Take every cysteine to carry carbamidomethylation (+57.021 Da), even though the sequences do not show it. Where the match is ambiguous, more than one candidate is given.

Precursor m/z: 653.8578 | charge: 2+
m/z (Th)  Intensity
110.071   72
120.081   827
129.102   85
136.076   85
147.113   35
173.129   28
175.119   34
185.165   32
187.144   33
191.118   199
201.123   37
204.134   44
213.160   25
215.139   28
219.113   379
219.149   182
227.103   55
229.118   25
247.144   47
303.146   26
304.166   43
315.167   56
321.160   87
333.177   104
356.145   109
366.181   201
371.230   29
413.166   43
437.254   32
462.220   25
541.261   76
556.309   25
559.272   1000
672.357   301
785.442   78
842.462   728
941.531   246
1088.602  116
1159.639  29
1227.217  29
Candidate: FAFVGILPEEGK (confidence 99%)
Modifications: none
Chemical formula: C63H95N13O17
Share of listed intensity explained: 89%
Cleavages seen: 11 of 11
Precursor neutral mass: 1305.701 Da
Order not shown by the fragments: none
Peaks accounted for: y1 = 147.113; y2 = 204.134; y3 = 333.177; y4 = 462.220; y5 = 559.272; y6 = 672.357; y7 = 785.442; y8 = 842.462; y9 = 941.531; y10 = 1088.602; y11 = 1159.639; b2 = 219.113; b3 = 366.181; y1-H2O = 129.102; y3-H2O = 315.167; y5-H2O = 541.261; a2 = 191.118; int(FV-CO) = 219.149; int(PE) = 227.103; int(FV) = 247.144; int(FVG) = 304.166; int(PEE) = 356.145; int(PEEG) = 413.166; immonium F = 120.081

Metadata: The sample was digested using trypsin. Note that the instrument was Orbitrap Exploris 480.